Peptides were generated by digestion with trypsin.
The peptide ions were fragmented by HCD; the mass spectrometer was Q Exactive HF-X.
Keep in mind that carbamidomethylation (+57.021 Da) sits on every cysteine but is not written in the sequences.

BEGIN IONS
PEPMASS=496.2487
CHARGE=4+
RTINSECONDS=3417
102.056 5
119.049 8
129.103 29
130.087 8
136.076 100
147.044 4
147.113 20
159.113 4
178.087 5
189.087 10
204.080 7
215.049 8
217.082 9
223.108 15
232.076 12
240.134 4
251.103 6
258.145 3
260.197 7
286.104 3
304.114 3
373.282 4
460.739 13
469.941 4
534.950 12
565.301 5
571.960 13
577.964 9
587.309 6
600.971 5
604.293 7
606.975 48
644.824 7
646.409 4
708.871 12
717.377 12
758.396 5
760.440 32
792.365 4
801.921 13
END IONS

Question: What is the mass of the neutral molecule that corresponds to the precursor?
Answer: First m/z − 1.00728, then × 4: 1980.966 Da.

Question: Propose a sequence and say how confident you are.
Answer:
1. YSESVKDAQEKLEQAEK | very high, 99%

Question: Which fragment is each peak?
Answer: 136.08: imm(Y), 606.98: y16^3, 129.10: y1-H2O, 147.11: y1, 223.11: a2, 801.92: y14^2, 717.38: y6, 534.95: y14^3, 708.87: y12^2, 189.09: internal-SE-CO, 217.08: internal-SE, 577.96: y15^3, 130.09: y1-NH3, 644.82: y11^2, 604.29: y5, 587.31: y10^2, 251.10: b2, 102.06: imm(E), 286.10: internal-SES-H2O, 304.11: internal-SES, 258.15: y2-H2O